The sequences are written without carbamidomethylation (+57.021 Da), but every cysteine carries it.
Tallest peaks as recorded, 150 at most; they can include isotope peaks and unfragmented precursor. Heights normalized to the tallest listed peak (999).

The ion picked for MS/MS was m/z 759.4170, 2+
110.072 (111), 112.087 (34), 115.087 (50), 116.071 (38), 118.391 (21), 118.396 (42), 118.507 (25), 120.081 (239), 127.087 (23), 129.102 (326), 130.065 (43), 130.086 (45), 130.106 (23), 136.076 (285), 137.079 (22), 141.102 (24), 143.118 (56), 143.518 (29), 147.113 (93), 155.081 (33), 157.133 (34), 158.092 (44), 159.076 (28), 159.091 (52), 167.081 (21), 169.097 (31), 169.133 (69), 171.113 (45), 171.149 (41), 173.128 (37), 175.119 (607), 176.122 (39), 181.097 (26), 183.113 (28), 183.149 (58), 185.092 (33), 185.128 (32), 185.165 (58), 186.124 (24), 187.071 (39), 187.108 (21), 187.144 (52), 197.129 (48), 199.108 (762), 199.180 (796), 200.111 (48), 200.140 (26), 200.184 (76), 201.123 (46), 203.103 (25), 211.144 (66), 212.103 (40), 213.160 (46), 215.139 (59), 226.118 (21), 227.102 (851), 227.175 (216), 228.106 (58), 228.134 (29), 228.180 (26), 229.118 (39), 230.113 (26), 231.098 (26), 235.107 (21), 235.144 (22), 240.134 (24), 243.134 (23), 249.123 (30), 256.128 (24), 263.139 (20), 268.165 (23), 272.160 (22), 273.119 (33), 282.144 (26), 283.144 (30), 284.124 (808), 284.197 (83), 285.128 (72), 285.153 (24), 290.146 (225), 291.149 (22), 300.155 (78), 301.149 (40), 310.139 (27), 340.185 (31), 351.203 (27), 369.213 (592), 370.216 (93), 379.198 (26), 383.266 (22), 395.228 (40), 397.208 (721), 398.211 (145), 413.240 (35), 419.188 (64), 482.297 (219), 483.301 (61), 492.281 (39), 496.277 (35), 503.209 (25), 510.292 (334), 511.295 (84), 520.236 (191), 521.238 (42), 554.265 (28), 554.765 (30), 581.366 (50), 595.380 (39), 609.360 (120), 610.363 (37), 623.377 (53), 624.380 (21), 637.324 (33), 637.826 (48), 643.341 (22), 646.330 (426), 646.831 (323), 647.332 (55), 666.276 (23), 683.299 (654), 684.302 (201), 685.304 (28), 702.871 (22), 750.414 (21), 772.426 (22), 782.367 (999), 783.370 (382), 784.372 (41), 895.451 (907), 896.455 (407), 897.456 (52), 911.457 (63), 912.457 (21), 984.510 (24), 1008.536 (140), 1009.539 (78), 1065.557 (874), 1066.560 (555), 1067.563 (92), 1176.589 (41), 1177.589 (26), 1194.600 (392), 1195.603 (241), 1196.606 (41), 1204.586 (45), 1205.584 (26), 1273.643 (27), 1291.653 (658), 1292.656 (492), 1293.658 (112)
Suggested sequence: LLPEGLIVYTEDR, probability 0.99
Calculated mass: 1516.8137 Da
Precursor error: +3.8 ppm
Matched intensity: 83%
Organism: Acetivibrio thermocellus
Observed mass: 1516.819 Da
Order not shown by the fragments: none
Ions assigned: [(175.119, "y1"), (290.146, "y2"), (419.188, "y3"), (520.236, "y4"), (683.299, "y5"), (782.367, "y6"), (895.451, "y7"), (1008.536, "y8"), (1065.557, "y9"), (1194.600, "y10"), (1291.653, "y11"), (646.330, "y11^2+"), (702.871, "y12^2+"), (227.175, "b2"), (510.292, "b5"), (623.377, "b6"), (158.092, "y1-NH3"), (273.119, "y2-NH3"), (503.209, "y4-NH3"), (666.276, "y5-NH3"), (1176.589, "y10-H2O"), (1273.643, "y11-H2O"), (637.324, "y11-H2O^2+"), (492.281, "b5-H2O"), (199.180, "a2"), (482.297, "a5"), (595.380, "a6"), (750.414, "precursor-H2O^2+"), (143.118, "GL-CO internal"), (159.076, "EG-CO internal"), (171.113, "GL internal"), (183.149, "LP-CO internal"), (185.165, "IV-CO internal"), (187.071, "EG internal"), (199.108, "PE-CO internal"), (203.103, "TE-CO internal"), (211.144, "LP internal"), (213.160, "IV internal"), (227.102, "PE internal"), (231.098, "TE internal"), (235.144, "VY-CO internal"), (263.139, "VY internal"), (282.144, "EGL-H2O internal"), (284.124, "PEG internal"), (284.197, "GLI internal"), (300.155, "EGL internal"), (340.185, "LPE internal"), (383.266, "GLIV internal"), (397.208, "LPEG internal"), (413.240, "EGLI internal"), (609.360, "PEGLIV internal"), (112.087, "immonium R-NH3"), (136.076, "immonium Y"), (137.079, "immonium Y isotope"), (176.122, "y1 isotope"), (200.111, "PE-CO internal isotope"), (200.184, "a2 isotope"), (228.106, "PE internal isotope"), (228.180, "b2 isotope"), (285.128, "PEG internal isotope"), (291.149, "y2 isotope"), (398.211, "LPEG internal isotope"), (483.301, "a5 isotope"), (511.295, "b5 isotope"), (521.238, "y4 isotope"), (610.363, "PEGLIV internal isotope"), (624.380, "b6 isotope"), (637.826, "y11-H2O^2+ isotope"), (646.831, "y11^2+ isotope"), (647.332, "y11^2+ 2nd isotope"), (684.302, "y5 isotope"), (685.304, "y5 2nd isotope"), (783.370, "y6 isotope"), (784.372, "y6 2nd isotope"), (896.455, "y7 isotope"), (897.456, "y7 2nd isotope"), (1009.539, "y8 isotope"), (1066.560, "y9 isotope"), (1067.563, "y9 2nd isotope"), (1177.589, "y10-H2O isotope"), (1195.603, "y10 isotope"), (1196.606, "y10 2nd isotope"), (1292.656, "y11 isotope"), (1293.658, "y11 2nd isotope")]

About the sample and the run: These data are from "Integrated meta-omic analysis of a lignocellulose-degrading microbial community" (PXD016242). The sample: organism: SEM1b microbial consortium (Ruminiclostridium thermocellum, Coprothermobacter proteolyticus, Methanothermobacter thermautotrophicus and others); material: cells from culture; medium: spruce cellulose medium; time: 23 h. The protein sample was treated with trypsin for digestion. Measured on Q Exactive (HCD).